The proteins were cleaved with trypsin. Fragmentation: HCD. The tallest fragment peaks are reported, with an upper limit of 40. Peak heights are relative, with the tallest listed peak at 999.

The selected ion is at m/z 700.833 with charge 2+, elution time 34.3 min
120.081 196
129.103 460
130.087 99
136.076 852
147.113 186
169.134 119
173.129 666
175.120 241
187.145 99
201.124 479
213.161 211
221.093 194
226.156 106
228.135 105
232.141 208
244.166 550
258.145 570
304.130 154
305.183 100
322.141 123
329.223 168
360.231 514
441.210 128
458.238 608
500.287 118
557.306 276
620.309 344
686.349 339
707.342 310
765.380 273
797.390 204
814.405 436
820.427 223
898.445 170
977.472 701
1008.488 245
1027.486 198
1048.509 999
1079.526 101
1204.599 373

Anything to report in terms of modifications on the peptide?
None.

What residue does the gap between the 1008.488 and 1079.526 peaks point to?
Observed difference: 71.038. Matching residue: alanine (A). Residue mass: 71.037.

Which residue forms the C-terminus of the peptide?
Lysine (K).

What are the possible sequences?
YGTAGMLSPSMSAK
Posterior probability: 99%

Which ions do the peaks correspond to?
147.113: y1, 305.183: y3, 620.309: y6, 707.342: y7, 820.427: y8, 1008.488: y10, 1079.526: y11, 221.093: b2, 322.141: b3, 129.103: y1-H2O, 130.087: y1-NH3, 201.124: y2-NH3, 304.130: b3-H2O, 136.076: Imm-Y

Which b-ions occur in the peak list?
b2 and b3.